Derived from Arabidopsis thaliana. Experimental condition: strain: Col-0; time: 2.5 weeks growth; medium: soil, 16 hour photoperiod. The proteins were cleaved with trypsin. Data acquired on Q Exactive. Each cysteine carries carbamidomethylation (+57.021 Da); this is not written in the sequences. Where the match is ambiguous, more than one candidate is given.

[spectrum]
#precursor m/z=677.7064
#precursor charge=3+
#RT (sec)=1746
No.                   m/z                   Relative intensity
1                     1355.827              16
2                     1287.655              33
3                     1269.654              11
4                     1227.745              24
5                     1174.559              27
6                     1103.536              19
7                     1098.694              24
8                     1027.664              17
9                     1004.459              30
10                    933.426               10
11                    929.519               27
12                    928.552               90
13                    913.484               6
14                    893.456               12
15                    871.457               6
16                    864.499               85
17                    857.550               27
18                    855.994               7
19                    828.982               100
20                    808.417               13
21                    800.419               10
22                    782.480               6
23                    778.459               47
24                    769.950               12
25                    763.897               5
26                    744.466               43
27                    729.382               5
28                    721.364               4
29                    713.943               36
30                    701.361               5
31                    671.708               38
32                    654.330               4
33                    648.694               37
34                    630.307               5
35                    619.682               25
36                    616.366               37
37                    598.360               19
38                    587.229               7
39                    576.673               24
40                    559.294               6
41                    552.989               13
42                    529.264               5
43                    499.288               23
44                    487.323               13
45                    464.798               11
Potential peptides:
#1 SSEATEAKEAVAIKEAVAVK (99%)
Chemical formula: C87H151N23O32; Calculated monoisotopic mass: 2030.0895 Da; Bond coverage: 17 of 19; Precursor neutral mass: 2030.097 Da; Order not shown by the fragments: V17-A18, V19-K20
Interpreted peaks: 487.323 [y5] | 616.366 [y6 +E] | 744.466 [y7 +K] | 857.550 [y8 +I] | 464.798 [y9²⁺ +A] | 1027.664 [y10 +V] | 1098.694 [y11 +A] | 1227.745 [y12 +E] | 1355.827 [y13 +K] | 713.943 [y14²⁺ +A] | 778.459 [y15²⁺ +E] | 828.982 [y16²⁺ +T] | 864.499 [y17²⁺ +A] | 576.673 [y17³⁺] | 619.682 [y18³⁺ +E] | 648.694 [y19³⁺ +S] | 933.426 [b9] | 1004.459 [b10 +A] | 1103.536 [b11 +V] | 1174.559 [b12 +A] | 1287.655 [b13 +I] | 808.417 [b16²⁺ +KEA] | 893.456 [b18²⁺ +VA] | 598.360 [y6-H2O] | 769.950 [y15-NH3²⁺] | 855.994 [y17-NH3²⁺] | 587.229 [b6-H2O] | 1269.654 [b13-H2O] | 763.897 [b15-H2O²⁺] | 671.708 [prec-H2O³⁺]